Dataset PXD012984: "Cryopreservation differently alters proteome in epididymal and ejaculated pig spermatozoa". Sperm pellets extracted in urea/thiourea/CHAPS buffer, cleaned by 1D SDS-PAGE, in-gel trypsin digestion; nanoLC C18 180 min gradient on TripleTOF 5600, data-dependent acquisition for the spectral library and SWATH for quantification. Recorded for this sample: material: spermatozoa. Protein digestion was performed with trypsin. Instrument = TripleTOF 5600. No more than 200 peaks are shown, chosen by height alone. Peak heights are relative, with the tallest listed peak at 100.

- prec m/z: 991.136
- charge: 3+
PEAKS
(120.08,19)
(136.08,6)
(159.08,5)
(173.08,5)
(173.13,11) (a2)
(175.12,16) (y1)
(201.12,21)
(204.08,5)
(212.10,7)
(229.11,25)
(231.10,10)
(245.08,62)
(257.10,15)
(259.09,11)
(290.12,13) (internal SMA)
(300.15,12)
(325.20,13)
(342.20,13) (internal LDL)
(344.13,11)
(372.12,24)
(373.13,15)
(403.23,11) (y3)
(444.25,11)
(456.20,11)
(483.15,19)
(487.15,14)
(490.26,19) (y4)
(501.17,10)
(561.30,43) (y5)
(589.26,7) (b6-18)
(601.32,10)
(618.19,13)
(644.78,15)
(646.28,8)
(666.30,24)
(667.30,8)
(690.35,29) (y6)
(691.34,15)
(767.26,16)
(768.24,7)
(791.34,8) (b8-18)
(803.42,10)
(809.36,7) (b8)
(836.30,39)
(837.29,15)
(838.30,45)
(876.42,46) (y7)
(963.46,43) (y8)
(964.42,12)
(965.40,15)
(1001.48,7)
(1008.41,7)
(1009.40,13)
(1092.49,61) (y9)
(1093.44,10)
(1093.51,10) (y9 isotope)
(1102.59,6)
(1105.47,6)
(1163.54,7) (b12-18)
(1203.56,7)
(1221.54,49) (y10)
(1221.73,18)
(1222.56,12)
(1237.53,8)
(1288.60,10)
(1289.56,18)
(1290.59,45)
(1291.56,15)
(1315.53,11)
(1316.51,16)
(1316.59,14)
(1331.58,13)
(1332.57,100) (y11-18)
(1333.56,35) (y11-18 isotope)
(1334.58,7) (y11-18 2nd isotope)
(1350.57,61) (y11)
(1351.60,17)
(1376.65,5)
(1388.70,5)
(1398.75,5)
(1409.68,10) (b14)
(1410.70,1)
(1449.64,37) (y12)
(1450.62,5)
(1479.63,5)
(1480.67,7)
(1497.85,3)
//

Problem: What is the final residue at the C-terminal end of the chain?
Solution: It is arginine (R).

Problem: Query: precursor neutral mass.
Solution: Multiplying (m/z − 1.00728) by 3 gives a neutral mass of 2970.386 Da.

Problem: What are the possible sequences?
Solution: SLSTMSMASLTALDLVEEESWEASLDR, 99%

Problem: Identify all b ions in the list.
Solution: b8 and b14.